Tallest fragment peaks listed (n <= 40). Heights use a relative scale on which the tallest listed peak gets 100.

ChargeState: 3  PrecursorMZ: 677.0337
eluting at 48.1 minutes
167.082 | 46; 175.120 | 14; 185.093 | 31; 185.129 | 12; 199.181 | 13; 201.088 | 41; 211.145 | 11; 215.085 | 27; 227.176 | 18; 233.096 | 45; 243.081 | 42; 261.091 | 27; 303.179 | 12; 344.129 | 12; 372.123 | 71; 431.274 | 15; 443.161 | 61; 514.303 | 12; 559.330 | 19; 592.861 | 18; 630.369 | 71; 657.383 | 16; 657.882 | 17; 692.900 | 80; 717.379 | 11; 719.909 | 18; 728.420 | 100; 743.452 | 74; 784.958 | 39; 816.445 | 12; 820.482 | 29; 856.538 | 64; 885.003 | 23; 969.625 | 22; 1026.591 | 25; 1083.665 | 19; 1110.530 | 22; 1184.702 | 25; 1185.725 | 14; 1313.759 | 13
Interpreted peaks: 175.12: y1 +R; 303.18: y2 +Q; 431.27: y3 +K; 559.33: y4 +Q; 630.37: y5 +A; 743.45: y6 +L; 856.54: y7 +L; 969.63: y8 +L; 1083.67: y9 +N; 592.86: y10++ +T; 1313.76: y11 +E; 657.38: y11++; 692.90: y12++ +A; 728.42: y13++ +A; 784.96: y14++ +L; 820.48: y15++ +A; 885.00: y16++ +E; 261.09: b2 +EM; 719.91: y13-NH3++; 243.08: b2-H2O; 372.12: b3-H2O; 443.16: b4-H2O; 233.10: a2; 185.13: int AL; 199.18: int LL-CO; 201.09: int EA; 227.18: int LL; 657.88: y11++ iso1
Top hit: EMEALAAETNLLLAQKQR
Posterior probability: 0.99
From protein: Tektin-4 (TEKT4, Q8WW24) | Position in protein: 108-125 | Species: Homo sapiens | Precursor neutral mass: 2028.079 Da

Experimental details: The sample originates from Homo sapiens. Digestion was done with trypsin. The peptide ions were fragmented by HCD.